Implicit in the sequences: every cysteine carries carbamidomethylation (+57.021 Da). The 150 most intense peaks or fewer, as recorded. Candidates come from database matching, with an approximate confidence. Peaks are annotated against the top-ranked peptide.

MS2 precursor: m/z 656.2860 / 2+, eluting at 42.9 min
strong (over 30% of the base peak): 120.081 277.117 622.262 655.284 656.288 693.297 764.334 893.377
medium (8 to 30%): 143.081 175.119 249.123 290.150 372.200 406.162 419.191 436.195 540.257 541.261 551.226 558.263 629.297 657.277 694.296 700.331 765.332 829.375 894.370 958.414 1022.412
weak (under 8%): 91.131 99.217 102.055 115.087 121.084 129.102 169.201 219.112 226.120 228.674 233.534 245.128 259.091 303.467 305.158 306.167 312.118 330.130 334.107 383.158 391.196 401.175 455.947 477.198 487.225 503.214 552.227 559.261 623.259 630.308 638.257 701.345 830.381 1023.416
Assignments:
y1+ +R 175.119
y4+ +M[+15.9949]GG 436.195
y5+ +D 551.226
y6+ +A 622.262
y7+ +A 693.297
y8+ +A 764.334
y9+ +E 893.377
y10+ +E 1022.412
b2+ +AA 143.081
b3+ +F 290.150
b4+ +E 419.191
y4-CH4SO+ 372.200
y5-CH4SO+ 487.225
y6-CH4SO+ 558.263
y7-CH4SO+ 629.297
y8-CH4SO+ 700.331
y9-CH4SO+ 829.375
y10-CH4SO+ 958.414
a2+ 115.087
a4+ 391.196
parent++ 656.288
internal AF 219.112
internal FE-CO 249.123
internal EE 259.091
internal FE 277.117
internal EEA-H2O 312.118
internal EEA 330.130
internal ADM[+15.9949] 334.107
internal FEE 406.162
internal AFEE 477.198
immonium E 102.055
immonium F 120.081
immonium F isotope 121.084
y5+ isotope 552.227
y6-CH4SO+ isotope 559.261
y7+ isotope 694.296
y8+ isotope 765.332
y9-CH4SO+ isotope 830.381
y10+ isotope 1023.416
Assignment: AAFEEAAADM[+15.9949]GGR, 99%
Formula: C53H82N16O21S; Calculated monoisotopic mass: 1310.5561 Da; Precursor mass error: +1.0 ppm; Matched intensity: 71%; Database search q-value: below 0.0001; Taxon: Bacillus atrophaeus; Neutral mass: 1310.557 Da; Order not shown by the fragments: M10-G12

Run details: The biological source of the sample is Bacillus atrophaeus ATCC 9372. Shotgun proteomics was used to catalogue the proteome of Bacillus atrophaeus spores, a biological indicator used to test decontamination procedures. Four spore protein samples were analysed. The digest was prepared with trypsin. Recorded on Q Exactive HF.